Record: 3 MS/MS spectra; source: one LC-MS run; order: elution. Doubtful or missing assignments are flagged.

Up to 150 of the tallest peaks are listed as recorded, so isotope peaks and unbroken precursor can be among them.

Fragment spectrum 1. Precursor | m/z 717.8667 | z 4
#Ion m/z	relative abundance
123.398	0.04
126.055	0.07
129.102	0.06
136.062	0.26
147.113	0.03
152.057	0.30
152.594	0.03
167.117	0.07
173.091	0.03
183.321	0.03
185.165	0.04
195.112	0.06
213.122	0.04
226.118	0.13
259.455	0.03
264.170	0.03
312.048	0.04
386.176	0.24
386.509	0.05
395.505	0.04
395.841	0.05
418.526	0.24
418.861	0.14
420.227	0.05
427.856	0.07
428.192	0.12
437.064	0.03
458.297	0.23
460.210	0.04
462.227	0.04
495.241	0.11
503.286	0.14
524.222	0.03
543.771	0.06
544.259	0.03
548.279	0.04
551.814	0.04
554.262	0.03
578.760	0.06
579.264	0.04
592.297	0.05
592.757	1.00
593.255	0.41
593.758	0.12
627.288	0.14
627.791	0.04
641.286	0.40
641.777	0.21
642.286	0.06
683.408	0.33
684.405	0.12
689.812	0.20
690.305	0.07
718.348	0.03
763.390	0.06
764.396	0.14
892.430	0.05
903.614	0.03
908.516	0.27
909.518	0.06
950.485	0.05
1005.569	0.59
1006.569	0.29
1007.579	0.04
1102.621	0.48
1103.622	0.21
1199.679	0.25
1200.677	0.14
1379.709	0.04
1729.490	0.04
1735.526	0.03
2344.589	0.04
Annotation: y1 (147.113) | y4 (458.297) | y6 (683.408) | y8 (908.516) | y9 (1005.569) | y9++ (503.286) | y10 (1102.621) | y10++ (551.814) | y11 (1199.679) | b10++ (592.757) | b10+++ (395.505) | b11++ (641.286) | b11+++ (427.856) | b12++ (689.812) | b12+++ (460.210) | y1-H2O (129.102) | b8-H3PO4 (892.430) | b9-H3PO4++ (495.241) | b10-H3PO4++ (543.771) | b11-H3PO4++ (592.297) | a2 (185.165) | PP-CO internal (167.117) | PP internal (195.112) | PQ internal (226.118) | HDRD internal (524.222) | PPQPQ internal (548.279) | b10+++ 13C (395.841) | b11+++ 13C (428.192) | b10++ 13C (593.255) | b10++ 13C2 (593.758) | y6 13C (684.405) | y8 13C (909.518) | y9 13C (1006.569) | y9 13C2 (1007.579) | y10 13C (1103.622) | y11 13C (1200.677)
Top hit: VISHDRDS[Phospho]PPPPPPPPPPPQPQPTLK
Conf.: moderate
Lower-ranked matches: VIS[Phospho]HDRDSPPPPPPPPPPPQPQPTLK (very weak)

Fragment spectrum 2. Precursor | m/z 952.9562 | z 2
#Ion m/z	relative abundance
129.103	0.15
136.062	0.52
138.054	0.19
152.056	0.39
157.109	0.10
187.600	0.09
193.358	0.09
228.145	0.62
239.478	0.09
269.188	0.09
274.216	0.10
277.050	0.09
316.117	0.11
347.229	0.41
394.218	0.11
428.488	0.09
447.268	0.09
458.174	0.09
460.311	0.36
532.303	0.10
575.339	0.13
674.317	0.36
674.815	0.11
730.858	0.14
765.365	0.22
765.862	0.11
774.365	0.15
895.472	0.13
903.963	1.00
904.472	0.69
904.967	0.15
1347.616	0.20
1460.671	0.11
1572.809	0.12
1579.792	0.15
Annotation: y3 (347.229) | y4 (460.311) | y5 (575.339) | b2 (228.145) | y1-H2O (129.103) | y15-H3PO4 (1579.792) | b4-H3PO4 (394.218) | b13-H3PO4 (1347.616) | b13-H3PO4++ (674.317) | b14-H3PO4++ (730.858) | b15-H3PO4++ (774.365) | p-H3PO4++ (903.963) | b13-H3PO4++ 13C (674.815) | p-H3PO4++ 13C (904.472) | p-H3PO4++ 13C2 (904.967)
Top hit: RAPS[Phospho]VANIGSHC[Carbamidomethyl]DLSLK
Conf.: moderate
Lower-ranked matches: RAPSVANIGS[Phospho]HC[Carbamidomethyl]DLSLK (very weak)

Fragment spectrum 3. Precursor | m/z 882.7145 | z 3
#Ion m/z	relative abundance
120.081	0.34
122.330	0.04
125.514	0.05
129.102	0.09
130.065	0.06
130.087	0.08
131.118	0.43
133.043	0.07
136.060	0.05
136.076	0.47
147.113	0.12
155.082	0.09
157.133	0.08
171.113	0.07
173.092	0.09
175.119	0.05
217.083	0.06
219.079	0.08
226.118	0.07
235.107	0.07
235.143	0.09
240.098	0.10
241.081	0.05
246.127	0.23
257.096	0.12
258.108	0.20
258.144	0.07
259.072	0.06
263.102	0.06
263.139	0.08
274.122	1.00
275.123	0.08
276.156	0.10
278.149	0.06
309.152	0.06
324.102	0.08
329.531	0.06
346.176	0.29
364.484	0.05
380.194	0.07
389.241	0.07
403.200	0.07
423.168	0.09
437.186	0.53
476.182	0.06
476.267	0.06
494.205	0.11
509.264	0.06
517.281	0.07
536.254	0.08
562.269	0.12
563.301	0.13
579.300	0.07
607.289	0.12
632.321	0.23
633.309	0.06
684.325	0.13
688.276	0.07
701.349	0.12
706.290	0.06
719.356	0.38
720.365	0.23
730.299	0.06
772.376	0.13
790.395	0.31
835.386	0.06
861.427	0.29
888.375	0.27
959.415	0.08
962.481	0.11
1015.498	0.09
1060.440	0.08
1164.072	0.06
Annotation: y1 (147.113) | y2 (276.156) | y3 (389.241) | y4 (476.267) | y5 (563.301) | y6 (730.299) | y8 (888.375) | y9 (959.415) | y10 (1060.440) | b2 (274.122) | b3 (437.186) | b4 (536.254) | b5 (607.289) | b7 (835.386) | y1-H2O (129.102) | y1-NH3 (130.087) | y2-H2O (258.144) | y6-H3PO4 (632.321) | y7-H3PO4 (719.356) | y8-H3PO4 (790.395) | y9-H3PO4 (861.427) | y10-H3PO4 (962.481) | a2 (246.127) | a5 (579.300) | AT-H2O internal (155.082) | VA internal (171.113) | AT internal (173.092) | M[Oxidation]A internal (219.079) | DF-CO internal (235.107) | YV-CO internal (235.143) | EQ-H2O internal (240.098) | EQ internal (258.108) | DF internal (263.102) | YV internal (263.139) | C[Carbamidomethyl]Y internal (324.102) | C[Carbamidomethyl]YV internal (423.168) | QEM[Oxidation]A internal (476.182) | C[Carbamidomethyl]YVA internal (494.205) | immonium F (120.081) | immonium C(cam) (133.043) | immonium Y (136.076) | b2 13C (275.123) | y7-H3PO4 13C (720.365)
Top hit: LC[Carbamidomethyl]YVALDFEQEM[Oxidation]ATAASS[Phospho]SSLEK
Conf.: strong
Modified residues: carbamidomethylation on C2, oxidation on M12 and phosphorylation on S18
Calculated mass: 2645.1278 Da

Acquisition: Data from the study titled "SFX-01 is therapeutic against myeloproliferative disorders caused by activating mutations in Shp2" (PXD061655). This one is from Mus musculus. CD11b+ bone marrow cells lysed in 8 M urea with phosphatase inhibitors; 110 µg protein trypsin-digested; desalting and TiO2 phosphopeptide enrichment on AssayMAP Bravo; nanoLC (60 min gradient) on Q Exactive Plus, data-dependent top15. Experimental condition: material: CD11b+ myeloid bone marrow cells; genotype: Ptpn11 D61G heterozygous; time: 2 h; medium: serum-free medium; extract: TiO2-enriched phosphopeptides. The protease used was trypsin.